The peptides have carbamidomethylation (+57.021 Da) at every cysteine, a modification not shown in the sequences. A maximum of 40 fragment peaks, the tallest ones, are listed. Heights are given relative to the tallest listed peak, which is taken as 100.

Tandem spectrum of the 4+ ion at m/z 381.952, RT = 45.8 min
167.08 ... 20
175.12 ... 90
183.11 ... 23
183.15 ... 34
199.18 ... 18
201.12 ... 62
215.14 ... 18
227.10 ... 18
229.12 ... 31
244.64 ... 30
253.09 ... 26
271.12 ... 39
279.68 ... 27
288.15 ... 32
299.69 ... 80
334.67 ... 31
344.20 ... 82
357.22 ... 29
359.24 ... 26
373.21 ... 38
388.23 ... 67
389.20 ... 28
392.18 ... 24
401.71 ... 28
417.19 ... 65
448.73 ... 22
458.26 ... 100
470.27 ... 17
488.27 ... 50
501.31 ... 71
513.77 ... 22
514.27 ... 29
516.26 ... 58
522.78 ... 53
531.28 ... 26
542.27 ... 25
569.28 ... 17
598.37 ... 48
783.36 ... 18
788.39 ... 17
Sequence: MREVLIDHGTPEK (almost certain)
Modifications: none
Formula: C65H109N19O21S
Share of listed intensity explained: 27%
Backbone bonds with an ion: 8 of 12
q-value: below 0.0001
Taxon: Ruegeria pomeroyi
Neutral mass: 1523.779 Da
Residues the ladder does not order: M1-R2, G9-T10, P11-K13
Marked peaks: 229.12 (y4-NH3++) | 271.12 (b2-NH3) | 288.15 (b2) | 334.67 (y6++) | 373.21 (y3) | 389.20 (a3) | 392.18 (y7++) | 417.19 (b3) | 448.73 (y8++) | 516.26 (b4) | 531.28 (y5) | 783.36 (y7)

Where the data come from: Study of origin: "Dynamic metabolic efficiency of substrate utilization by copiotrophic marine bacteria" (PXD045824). The study covers Alteromonas macleodii and Ruegeria pomeroyi DSS-3. Recorded for this sample: strain: DSS-3; material: cells; medium: glucose + acetate. Cleavage enzyme: trypsin. Acquisition was done on Orbitrap Fusion.